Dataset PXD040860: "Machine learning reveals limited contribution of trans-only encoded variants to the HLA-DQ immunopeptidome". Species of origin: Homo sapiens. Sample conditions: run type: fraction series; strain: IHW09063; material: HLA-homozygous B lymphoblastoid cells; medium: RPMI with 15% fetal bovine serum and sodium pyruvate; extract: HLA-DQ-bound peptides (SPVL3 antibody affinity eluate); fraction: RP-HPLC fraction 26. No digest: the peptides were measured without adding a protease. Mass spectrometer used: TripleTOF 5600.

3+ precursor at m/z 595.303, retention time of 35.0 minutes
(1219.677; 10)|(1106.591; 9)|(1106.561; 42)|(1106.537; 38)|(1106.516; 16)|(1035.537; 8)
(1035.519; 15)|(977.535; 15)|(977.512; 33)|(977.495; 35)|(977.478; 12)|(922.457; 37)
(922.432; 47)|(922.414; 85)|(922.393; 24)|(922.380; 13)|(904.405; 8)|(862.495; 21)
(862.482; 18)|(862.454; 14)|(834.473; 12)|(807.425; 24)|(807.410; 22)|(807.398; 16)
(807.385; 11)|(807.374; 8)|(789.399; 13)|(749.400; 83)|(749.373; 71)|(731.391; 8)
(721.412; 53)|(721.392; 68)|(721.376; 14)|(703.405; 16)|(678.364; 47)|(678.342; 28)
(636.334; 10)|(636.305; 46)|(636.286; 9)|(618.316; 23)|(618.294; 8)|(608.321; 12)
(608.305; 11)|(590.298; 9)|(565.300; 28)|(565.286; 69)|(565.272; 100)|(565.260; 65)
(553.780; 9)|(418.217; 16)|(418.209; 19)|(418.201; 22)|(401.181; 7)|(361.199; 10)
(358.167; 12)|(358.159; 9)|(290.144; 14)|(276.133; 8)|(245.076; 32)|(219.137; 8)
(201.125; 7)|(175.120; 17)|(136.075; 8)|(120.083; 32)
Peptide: FSRASSIIDELFQDR
Posterior probability: 99%
PTMs: none
Elemental formula: C78H122N22O26
Calculated monoisotopic mass: 1782.8901 Da
Matched intensity: 38%
Backbone bonds with an ion: 10 of 14
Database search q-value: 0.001
Organism: Homo sapiens
Stretches of unproven order: F1-S5
Matched peaks: {"imm(F)": 120.083, "y1": 175.120, "y2": 290.144, "y3-NH3": 401.181, "y3": 418.201, "b10++": 553.780, "y4": 565.272, "a6": 608.321, "b6-H2O": 618.294, "y10++": 618.316, "b6": 636.305, "y5": 678.364, "b7-H2O": 731.391, "b7": 749.400, "y6-H2O": 789.399, "y6": 807.398, "b8": 862.482, "y7-H2O": 904.405, "y7": 922.432, "b9": 977.512, "y8": 1035.519, "b10": 1106.537}